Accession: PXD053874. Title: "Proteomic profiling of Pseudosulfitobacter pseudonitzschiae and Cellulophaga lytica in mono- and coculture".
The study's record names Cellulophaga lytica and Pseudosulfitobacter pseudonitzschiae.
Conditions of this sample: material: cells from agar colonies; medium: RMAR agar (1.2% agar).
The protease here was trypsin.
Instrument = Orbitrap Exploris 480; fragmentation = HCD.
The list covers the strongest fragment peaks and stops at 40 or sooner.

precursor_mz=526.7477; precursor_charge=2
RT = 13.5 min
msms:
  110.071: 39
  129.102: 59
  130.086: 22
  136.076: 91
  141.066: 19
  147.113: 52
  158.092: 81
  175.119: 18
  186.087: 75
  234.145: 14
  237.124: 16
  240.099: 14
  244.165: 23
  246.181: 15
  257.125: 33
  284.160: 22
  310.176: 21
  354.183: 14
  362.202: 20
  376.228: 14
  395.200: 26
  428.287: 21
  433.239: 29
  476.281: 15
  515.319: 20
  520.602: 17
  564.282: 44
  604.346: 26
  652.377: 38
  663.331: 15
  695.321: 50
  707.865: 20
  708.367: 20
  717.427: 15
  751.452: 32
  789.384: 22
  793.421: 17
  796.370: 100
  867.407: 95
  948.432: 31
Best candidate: NAATMMAQSK, high, 99%
Modifications: none
Chemical formula: C41H73N13O15S2
Matched intensity: 52%
Cleavages seen: 8 of 9
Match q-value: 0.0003
Organism: Cellulophaga lytica
Specificity: one end was not made by the enzyme
Peak annotations: 147.113 y1 | 234.145 y2 | 362.202 y3 | 433.239 y4 | 564.282 y5 | 695.321 y6 | 796.370 y7 | 867.407 y8 | 186.087 b2 | 257.125 b3 | 129.102 y1-H2O | 130.086 y1-NH3 | 240.099 b3-NH3 | 158.092 a2